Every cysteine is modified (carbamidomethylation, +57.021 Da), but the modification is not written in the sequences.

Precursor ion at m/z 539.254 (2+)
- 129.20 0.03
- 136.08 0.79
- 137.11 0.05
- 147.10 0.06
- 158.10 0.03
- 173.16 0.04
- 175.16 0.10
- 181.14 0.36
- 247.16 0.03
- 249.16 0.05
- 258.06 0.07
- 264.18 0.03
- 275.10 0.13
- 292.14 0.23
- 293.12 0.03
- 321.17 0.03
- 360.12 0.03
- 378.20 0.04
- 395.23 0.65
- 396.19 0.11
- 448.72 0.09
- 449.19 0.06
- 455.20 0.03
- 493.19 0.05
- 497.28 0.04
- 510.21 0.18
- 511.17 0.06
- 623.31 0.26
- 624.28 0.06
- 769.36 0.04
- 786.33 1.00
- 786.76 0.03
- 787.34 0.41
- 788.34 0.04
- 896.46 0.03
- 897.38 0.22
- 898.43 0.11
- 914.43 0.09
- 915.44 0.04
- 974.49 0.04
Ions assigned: 158.10 is y1-NH3 | 175.16 is y1 | 264.18 is a2 | 275.10 is b2-NH3 | 292.14 is b2 | 321.17 is y2-NH3 | 378.20 is y3-NH3 | 395.23 is y3 | 396.19 is y3 isotope | 448.72 is y7-H2O^2+ | 455.20 is b3 | 493.19 is y4-NH3 | 510.21 is y4 | 511.17 is y4 isotope | 623.31 is y5 | 624.28 is y5 isotope | 769.36 is y6-NH3 | 786.33 is y6 | 896.46 is y7-H2O | 897.38 is y7-NH3 | 898.43 is y7-NH3 isotope | 914.43 is y7 | 915.44 is y7 isotope
Leading candidate: YQYIDGYR (confidence 0.99)
PTMs: none
Explained intensity: 63%
Taxon: Trichodesmium erythraeum
Residues the ladder does not order: G6-Y7

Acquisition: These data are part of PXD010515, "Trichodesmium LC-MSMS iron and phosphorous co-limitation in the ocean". Sample: Trichodesmium erythraeum IMS101. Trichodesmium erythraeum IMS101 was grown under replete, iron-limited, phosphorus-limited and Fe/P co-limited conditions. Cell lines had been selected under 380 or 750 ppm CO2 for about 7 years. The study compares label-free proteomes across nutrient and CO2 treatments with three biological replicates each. Digestion protease: trypsin. Spectra from Orbitrap Fusion. Fragment masses are of low resolution, good to about 0.5 m/z.